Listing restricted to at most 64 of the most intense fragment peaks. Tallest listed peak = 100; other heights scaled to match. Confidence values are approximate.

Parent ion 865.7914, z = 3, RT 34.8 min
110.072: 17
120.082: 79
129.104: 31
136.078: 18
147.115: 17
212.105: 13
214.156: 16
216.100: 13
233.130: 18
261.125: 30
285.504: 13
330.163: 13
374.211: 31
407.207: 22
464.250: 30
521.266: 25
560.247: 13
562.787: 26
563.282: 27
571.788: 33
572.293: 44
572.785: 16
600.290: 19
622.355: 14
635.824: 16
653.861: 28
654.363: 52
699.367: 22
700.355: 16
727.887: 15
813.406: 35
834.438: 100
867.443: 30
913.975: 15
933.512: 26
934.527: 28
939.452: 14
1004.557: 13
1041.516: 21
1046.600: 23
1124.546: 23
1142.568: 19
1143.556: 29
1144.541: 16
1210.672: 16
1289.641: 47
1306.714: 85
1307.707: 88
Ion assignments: 147.115 y1 +K, 622.355 y5, 834.438 y7 +PD, 933.512 y8 +V, 1046.600 y9 +L, 1306.714 y11 +PY, 653.861 y11(2+), 600.290 b6, 699.367 b7 +V, 813.406 b8 +N, 407.207 b8(2+), 1041.516 b10 +LD, 521.266 b10(2+), 1142.568 b11 +T, 571.788 b11(2+), 1289.641 b12 +F, 129.104 y1-18, 1124.546 b11-18, 562.787 b11-18(2+), 563.282 b11-17(2+), 233.130 PY-28 internal, 261.125 PY internal, 374.211 PYL internal, 120.082 immonium F, 136.078 immonium Y, 572.293 b11(2+) M+1, 1307.707 y11 M+1
Candidates:
- M(+15.99)RPAGAVNLDTFPYLVPDEAFKK	confident
Molecular formula: C119H183N29O34S
Calculated mass: 2594.3203 Da
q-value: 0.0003
Protein match: [FeFe] hydrogenase H-cluster radical SAM maturase HydG (C3Y92_05405, A0A4P6HZ97)
Neutral mass: 2594.352 Da

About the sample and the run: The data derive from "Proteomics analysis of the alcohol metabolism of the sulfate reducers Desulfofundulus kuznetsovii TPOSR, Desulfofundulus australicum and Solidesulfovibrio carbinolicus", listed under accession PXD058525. The sample: material: cells; genotype: wild type; treatment: electron donor: methanol; dose: 20 mM; medium: sulfate basal medium with cobalt and vitamin B12; time: mid-exponential phase. The sample was digested using trypsin. Tandem mass spectra were obtained on Orbitrap Exploris 480 by means of HCD fragmentation.